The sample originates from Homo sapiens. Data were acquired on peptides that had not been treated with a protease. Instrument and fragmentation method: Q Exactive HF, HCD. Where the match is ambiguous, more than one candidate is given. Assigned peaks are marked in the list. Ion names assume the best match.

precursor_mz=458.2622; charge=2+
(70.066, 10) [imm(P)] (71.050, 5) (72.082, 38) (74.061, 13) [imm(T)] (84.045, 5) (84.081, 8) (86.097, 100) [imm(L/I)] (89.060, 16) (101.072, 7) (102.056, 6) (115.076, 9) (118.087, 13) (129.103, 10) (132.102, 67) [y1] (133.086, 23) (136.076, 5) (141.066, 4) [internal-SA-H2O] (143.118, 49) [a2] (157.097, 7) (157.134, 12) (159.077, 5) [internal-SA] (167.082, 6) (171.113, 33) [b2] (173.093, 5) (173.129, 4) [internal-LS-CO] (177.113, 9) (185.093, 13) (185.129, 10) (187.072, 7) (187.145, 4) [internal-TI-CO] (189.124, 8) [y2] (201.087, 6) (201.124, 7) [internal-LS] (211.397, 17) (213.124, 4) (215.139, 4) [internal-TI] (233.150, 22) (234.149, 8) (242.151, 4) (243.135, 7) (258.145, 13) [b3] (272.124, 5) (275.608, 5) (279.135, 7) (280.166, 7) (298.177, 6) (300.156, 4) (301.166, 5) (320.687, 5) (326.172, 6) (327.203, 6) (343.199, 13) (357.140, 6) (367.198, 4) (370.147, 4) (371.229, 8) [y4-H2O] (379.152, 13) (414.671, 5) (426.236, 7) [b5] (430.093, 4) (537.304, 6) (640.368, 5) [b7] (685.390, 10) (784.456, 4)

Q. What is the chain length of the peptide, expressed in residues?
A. Its length is 10 residues.

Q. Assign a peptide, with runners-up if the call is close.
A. GLSAPTISGL - 0.85; alternatively LASATPVSGI - 0.10
More than one peptide fits the precursor and some of the fragments.

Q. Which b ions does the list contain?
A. b2, b3, b5 and b7.

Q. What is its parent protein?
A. Myotubularin-related protein 11 (MTMR11, A4FU01), residues 649 to 658.

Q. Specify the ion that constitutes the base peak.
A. Ion imm(L/I) is the peak at m/z 86.097: the immonium ion of leucine or isoleucine.